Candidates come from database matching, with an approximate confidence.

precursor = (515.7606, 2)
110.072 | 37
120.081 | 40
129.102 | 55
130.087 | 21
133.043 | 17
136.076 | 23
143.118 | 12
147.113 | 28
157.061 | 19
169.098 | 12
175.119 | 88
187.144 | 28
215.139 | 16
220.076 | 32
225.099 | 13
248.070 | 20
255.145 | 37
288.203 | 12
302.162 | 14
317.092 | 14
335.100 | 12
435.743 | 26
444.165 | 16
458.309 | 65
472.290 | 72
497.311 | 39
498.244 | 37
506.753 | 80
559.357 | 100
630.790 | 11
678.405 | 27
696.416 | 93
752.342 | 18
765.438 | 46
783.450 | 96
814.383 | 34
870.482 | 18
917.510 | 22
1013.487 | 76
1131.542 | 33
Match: C[Carbamidomethyl]SSHTGLIR, firm
Mods: carbamidomethylation on C1; Elemental formula: C41H71N15O14S; Explained intensity: 55%; Cleavages seen: 7 of 8; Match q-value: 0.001; From protein: Small ribosomal subunit protein uS14A (RPS29A, P41057); Location: 24-32; Taxon: Saccharomyces cerevisiae; Neutral mass: 1029.507 Da; Specificity: one end was not made by the enzyme; Order taken from the database: G6-L7
Assigned peaks: 175.119 = y1; 288.203 = y2; 458.309 = y4; 559.357 = y5; 696.416 = y6; 783.450 = y7; 870.482 = y8; 435.743 = y8²⁺; 248.070 = b2; 335.100 = b3; 678.405 = y6-H2O; 765.438 = y7-H2O; 317.092 = b3-H2O; 133.043 = a1; 220.076 = a2; 506.753 = prec-H2O²⁺; 225.099 = int SH; 110.072 = Imm-H

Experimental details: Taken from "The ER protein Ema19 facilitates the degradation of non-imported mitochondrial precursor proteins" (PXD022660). The study's record names Chlamydomonas reinhardtii and Saccharomyces cerevisiae. The study asks how the ER membrane protein Ema19 affects the fate of mitochondrial precursor proteins that fail to be imported in yeast. Conditions of this sample: material: cell lysate; medium: full medium with 2% glucose; extract: GFP-Trap co-immunoprecipitation, on-bead tryptic digest. The proteins were cleaved with trypsin. The instrument used was Q Exactive HF. Note that fragments of known charge are reported as if singly charged.